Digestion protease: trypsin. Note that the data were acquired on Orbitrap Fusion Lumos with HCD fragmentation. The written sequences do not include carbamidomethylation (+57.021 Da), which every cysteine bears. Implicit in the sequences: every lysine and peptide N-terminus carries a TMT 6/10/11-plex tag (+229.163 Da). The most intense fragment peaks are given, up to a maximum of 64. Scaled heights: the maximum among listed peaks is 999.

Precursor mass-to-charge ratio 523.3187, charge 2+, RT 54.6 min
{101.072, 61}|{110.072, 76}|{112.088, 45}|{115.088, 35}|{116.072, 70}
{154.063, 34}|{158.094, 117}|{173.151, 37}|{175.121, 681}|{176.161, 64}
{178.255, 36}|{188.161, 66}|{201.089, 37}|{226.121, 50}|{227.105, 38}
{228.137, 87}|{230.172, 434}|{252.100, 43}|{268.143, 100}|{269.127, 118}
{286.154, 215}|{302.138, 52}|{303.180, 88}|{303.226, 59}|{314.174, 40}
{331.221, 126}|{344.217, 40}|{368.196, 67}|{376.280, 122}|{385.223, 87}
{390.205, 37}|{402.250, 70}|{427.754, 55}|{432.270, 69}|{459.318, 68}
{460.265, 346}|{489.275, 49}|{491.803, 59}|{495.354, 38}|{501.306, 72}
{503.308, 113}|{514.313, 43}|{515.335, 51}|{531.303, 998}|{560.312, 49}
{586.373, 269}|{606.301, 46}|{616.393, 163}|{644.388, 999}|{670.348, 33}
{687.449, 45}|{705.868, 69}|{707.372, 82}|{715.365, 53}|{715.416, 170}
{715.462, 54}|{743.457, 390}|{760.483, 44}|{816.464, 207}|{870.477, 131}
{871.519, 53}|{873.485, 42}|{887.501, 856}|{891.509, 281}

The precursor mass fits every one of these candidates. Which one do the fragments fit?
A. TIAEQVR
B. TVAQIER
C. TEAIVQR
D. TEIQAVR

TEAIVQR (C).

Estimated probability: 0.99
Ion assignments: 175.121: y1+, 303.180: y2+, 402.250: y3+, 515.335: y4+, 586.373: y5+, 715.416: y6+, 331.221: b1+, 460.265: b2+, 531.303: b3+, 644.388: b4+, 743.457: b5+, 871.519: b6+, 158.094: y1-NH3+, 286.154: y2-NH3+, 385.223: y3-NH3+, 303.226: a1+, 432.270: a2+, 503.308: a3+, 616.393: a4+, 715.462: a5+, 514.313: precursor-H2O++, 201.089: int(EA), 228.137: int(VQ), 314.174: int(EAI), 101.072: imm Q, 112.088: imm R-NH3, 230.172: cleaved tag